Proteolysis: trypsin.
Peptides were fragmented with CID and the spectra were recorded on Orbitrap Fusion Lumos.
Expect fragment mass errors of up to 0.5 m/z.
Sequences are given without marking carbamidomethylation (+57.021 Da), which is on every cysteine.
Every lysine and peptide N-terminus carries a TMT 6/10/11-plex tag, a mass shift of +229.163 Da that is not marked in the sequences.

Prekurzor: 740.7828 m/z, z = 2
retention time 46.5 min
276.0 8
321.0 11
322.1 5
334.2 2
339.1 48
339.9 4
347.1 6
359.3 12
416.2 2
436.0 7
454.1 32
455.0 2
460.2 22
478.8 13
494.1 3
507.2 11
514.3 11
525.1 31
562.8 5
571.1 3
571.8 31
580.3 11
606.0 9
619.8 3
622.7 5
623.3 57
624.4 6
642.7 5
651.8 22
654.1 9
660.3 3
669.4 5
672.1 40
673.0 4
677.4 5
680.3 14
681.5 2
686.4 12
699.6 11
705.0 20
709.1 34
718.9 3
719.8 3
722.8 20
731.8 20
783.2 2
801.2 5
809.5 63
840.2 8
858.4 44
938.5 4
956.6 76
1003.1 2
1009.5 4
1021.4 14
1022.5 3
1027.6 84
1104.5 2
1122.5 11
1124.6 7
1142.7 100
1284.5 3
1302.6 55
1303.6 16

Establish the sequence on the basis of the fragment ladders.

With m/z 740.7828 and charge 2+, the precursor has a neutral mass of 1479.551 Da.

y ladder, starting at 19.018 for water plus a proton, read from the C-terminus:
y2 339.1: +320.1 = perhaps C(+57.02) + C(+57.02)
y3 454.1: +115.0 = D
y4 525.1: +71.0 = A
y5 672.1: +147.0 = perhaps F, or M(+15.99)
y6 801.2: +129.1 = E
y7 858.4: +57.2 = G
y8 1021.4: +163.0 = Y
y9 1122.5: +101.1 = T
Whole peptide (MH+) minus the last y ion: 358.1 = E with the terminal +229.16

Reading from the N-terminal end, the b series starts at a proton (1.007):
b1 359.3: +358.3 = E with the terminal +229.16
b2 460.2: +100.9 = T
b3 623.3: +163.1 = Y
b4 680.3: +57.0 = G
b5 809.5: +129.2 = E
b6 956.6: +147.1 = perhaps F, or M(+15.99)
b7 1027.6: +71.0 = A
b8 1142.7: +115.1 = D
b9 1302.6: +159.9 = C(+57.02)
Difference between MH+ less water and the last b ion: 159.9 = C(+57.02)

Putting the steps together: ETYGE[147.1]ADCC. This is not a full sequence.

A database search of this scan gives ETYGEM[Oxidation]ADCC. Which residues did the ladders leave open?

147.1: M[Oxidation], 147.035 by calculation
The peptide's calculated mass is 1479.552 Da.

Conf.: 0.99
Fragment ions:
1142.7  b8
1027.6  b7
956.6  b6
809.5  b5
623.3  b3
1302.6  b9
339.1  y2
858.4  y7
672.1  y5
454.1  y3
525.1  y4
460.2  b2
731.8  prec-H2O²⁺
1303.6  b9 iso1
1021.4  y8
680.3  b4
359.3  b1
321.0  y2-H2O
1122.5  y9
507.2  y4-H2O
654.1  y5-H2O
840.2  y7-H2O
1124.6  b8-H2O
436.0  y3-H2O
624.4  b3 iso1
801.2  y6
673.0  y5 iso1
938.5  b6-H2O
1009.5  b7-H2O
1284.5  b9-H2O
1022.5  y8 iso1
455.0  y3 iso1
1104.5  y9-H2O
783.2  y6-H2O
681.5  b4 iso1